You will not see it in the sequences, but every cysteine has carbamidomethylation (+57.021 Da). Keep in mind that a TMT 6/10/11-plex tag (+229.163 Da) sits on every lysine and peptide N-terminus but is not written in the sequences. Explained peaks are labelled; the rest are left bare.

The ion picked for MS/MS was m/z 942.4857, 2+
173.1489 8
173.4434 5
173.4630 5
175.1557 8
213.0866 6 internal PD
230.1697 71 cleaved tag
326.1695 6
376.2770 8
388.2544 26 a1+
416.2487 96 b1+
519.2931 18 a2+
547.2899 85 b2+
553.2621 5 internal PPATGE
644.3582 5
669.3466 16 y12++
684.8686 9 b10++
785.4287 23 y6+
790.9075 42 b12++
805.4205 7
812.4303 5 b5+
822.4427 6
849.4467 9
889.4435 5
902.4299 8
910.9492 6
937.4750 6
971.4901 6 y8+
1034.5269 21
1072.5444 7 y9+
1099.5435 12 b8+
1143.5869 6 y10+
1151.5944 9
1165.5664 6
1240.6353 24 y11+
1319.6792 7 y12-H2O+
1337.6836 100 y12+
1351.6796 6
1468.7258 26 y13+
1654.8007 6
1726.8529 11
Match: WMPPATGELRPDVW
How sure: high
Modifications: only the fixed ones | Calculated mass: 1882.9603 Da | Explained intensity: 80% | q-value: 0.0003 | Observed mass: 1882.957 Da

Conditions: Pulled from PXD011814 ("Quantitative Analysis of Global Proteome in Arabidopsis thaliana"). Sample: Arabidopsis thaliana. Recorded for this sample: material: seedling. Peptides were generated by digestion with trypsin. Instrument used: Q Exactive. Fragmentation used: HCD.